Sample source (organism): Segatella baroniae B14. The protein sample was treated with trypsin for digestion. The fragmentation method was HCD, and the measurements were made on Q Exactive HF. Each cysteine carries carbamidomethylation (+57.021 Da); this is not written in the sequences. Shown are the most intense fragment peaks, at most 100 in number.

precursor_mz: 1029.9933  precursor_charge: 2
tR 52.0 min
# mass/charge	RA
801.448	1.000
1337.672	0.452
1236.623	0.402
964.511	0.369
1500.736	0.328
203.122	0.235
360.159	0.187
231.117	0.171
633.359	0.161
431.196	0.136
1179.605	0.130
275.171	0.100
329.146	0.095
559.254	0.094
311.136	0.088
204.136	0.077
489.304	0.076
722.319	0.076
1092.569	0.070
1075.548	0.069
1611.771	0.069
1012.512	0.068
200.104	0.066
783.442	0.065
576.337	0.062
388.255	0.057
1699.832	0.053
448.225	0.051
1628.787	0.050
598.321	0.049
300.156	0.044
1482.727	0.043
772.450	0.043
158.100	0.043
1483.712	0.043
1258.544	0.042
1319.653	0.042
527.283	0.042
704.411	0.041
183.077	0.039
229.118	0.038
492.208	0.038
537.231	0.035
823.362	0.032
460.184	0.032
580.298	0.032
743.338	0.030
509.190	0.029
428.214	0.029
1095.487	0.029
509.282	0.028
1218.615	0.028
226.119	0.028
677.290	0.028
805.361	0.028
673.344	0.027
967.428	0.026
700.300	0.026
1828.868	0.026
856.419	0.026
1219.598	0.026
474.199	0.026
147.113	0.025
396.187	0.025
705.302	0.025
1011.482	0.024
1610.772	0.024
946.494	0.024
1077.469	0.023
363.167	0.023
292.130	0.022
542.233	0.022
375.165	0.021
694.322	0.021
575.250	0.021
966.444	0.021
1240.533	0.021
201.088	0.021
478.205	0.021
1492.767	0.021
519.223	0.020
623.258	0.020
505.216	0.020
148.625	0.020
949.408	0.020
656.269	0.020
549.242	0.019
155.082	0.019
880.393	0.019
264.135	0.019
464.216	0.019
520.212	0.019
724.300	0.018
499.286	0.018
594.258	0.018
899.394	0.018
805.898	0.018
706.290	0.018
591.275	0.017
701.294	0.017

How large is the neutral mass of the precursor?
First m/z − 1.00728, then × 2: 2057.972 Da.

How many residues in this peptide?
20 residues in total.

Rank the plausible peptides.
MVEAQYTGSQYPAGSTLAGK 0.99

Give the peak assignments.
y9 = 801.448 | y14 = 1337.672 | y13 = 1236.623 | y10 = 964.511 | y15 = 1500.736 | a2 = 203.122 | b3 = 360.159 | b2 = 231.117 | y7 = 633.359 | b4 = 431.196 | y12 = 1179.605 | y3 = 275.171 | internal EAQ = 329.146 | b5 = 559.254 | internal EAQ-H2O = 311.136 | y2 = 204.136 | y5 = 489.304 | b6 = 722.319 | y11 = 1092.569 | y11-NH3 = 1075.548 | y16-NH3 = 1611.771 | internal AQ = 200.104 | y9-H2O = 783.442 | y6 = 576.337 | y4 = 388.255 | y17 = 1699.832 | y16 = 1628.787 | internal VEA = 300.156 | y15-H2O = 1482.727 | y15-NH3 = 1483.712 | b11 = 1258.544 | y14-H2O = 1319.653 | internal PAGSTL = 527.283 | internal EA-H2O = 183.077 | internal VE = 229.118 | internal EAQY = 492.208 | b7 = 823.362 | internal VEAQ = 428.214 | b10 = 1095.487 | y13-H2O = 1218.615 | internal PAG = 226.119 | b7-H2O = 805.361 | b9 = 967.428 | y18 = 1828.868 | y13-NH3 = 1219.598 | y1 = 147.113 | y16-H2O = 1610.772 | y10-H2O = 946.494 | b10-H2O = 1077.469 | internal AQY = 363.167 | internal QY = 292.130 | b5-NH3 = 542.233 | a6 = 694.322 | b11-H2O = 1240.533 | internal EA = 201.088 | b9-H2O = 949.408 | b8 = 880.393 | internal QY-CO = 264.135 | internal AQYT = 464.216 | y16-H2O++ = 805.898